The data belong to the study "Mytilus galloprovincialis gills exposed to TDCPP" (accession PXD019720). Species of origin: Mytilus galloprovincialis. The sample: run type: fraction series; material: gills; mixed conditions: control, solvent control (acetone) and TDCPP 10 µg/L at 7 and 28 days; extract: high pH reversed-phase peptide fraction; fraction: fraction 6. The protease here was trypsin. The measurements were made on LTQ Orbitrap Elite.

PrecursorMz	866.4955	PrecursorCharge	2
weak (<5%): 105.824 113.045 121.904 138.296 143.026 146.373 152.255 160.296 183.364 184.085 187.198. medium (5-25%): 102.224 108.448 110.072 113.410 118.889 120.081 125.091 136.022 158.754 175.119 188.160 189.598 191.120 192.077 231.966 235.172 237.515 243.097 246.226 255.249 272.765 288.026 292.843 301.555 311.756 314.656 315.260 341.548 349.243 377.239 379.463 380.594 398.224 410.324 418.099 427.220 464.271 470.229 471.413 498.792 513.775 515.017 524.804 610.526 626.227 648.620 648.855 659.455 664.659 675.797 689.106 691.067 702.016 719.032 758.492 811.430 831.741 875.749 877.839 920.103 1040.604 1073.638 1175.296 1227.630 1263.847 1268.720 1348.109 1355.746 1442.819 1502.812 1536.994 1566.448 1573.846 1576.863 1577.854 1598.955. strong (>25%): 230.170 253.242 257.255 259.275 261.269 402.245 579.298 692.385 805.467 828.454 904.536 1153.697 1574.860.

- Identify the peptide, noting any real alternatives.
  [TMT6plex]-FSDIIVPTIDNIR
Reliability: very strong, 99%

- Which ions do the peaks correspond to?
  [(175.119, "y1"), (402.245, "y3"), (828.454, "y7"), (1040.604, "y9"), (1153.697, "y10"), (1268.720, "y11"), (1355.746, "y12"), (377.239, "b1"), (464.271, "b2"), (579.298, "b3"), (692.385, "b4"), (805.467, "b5"), (904.536, "b6"), (811.430, "y7-NH3"), (349.243, "a1"), (427.220, "PTID internal"), (120.081, "Imm-F"), (230.170, "tag ion")]

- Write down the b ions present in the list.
  b1, b2, b3, b4, b5 and b6.

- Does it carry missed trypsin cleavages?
  None were missed.